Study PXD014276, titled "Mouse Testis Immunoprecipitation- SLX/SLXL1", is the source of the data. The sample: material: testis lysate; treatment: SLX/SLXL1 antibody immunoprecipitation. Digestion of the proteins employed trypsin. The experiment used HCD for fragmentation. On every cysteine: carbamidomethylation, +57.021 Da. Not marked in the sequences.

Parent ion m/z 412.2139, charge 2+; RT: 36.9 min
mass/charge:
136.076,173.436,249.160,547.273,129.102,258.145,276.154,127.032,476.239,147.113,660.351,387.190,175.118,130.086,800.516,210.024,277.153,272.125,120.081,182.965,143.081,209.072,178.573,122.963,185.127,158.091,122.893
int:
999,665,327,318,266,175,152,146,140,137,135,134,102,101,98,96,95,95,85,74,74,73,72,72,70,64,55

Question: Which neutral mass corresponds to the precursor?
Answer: 822.413 Da, which is the difference m/z − 1.00728 multiplied by 2.

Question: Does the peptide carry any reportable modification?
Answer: None to report.

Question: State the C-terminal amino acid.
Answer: K (lysine).

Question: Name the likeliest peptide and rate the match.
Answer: YLAAEEK, probability 99%

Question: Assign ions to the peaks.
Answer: 129.102 (y1-H2O) | 130.086 (y1-NH3) | 136.076 (immonium Y) | 143.081 (int(AA)) | 147.113 (y1) | 185.127 (int(LA)) | 249.160 (a2) | 258.145 (y2-H2O) | 272.125 (int(AAE)) | 276.154 (y2) | 277.153 (b2) | 387.190 (y3-H2O) | 476.239 (y4) | 547.273 (y5) | 660.351 (y6)